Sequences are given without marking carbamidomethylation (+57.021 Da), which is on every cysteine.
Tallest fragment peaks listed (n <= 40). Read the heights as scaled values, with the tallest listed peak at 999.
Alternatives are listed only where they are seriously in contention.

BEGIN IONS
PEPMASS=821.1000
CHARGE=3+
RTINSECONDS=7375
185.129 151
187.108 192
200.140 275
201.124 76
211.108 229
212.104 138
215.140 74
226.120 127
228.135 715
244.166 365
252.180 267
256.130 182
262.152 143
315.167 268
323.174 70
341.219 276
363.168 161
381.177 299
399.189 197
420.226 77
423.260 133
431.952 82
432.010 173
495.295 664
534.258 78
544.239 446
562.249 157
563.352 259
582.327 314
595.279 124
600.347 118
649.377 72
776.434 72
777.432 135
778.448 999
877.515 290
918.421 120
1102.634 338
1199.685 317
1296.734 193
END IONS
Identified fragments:
m/z 244.166: y2
m/z 341.219: y3
m/z 495.295: y5
m/z 582.327: y6
m/z 778.448: y8
m/z 877.515: y9
m/z 1102.634: y11
m/z 1199.685: y12
m/z 600.347: y12++
m/z 1296.734: y13
m/z 228.135: b2
m/z 315.167: b3
m/z 211.108: b2-NH3
m/z 200.140: a2
m/z 187.108: int VS
m/z 201.124: int LS
m/z 212.104: int PN
m/z 226.120: int PQ
m/z 256.130: int PAS
m/z 323.174: int PPQ
m/z 420.226: int PPPQ
Candidates, best first:
* NLSPTPASPNQGPPPQVPVSPGPPK via the M+1 peak, probability 0.80
* NLSPTPASPN[+0.9840]QGPPPQVPVSPGPPK, probability 0.05
Neutral mass: 2460.278 Da (M+1 peak)

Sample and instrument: Species of origin: Homo sapiens. Sample details: material: eutopic endometrial stromal cells; method: SILAC spike-in standard, Q Exactive LC-MS/MS. Enzyme: trypsin. Fragmentation = HCD.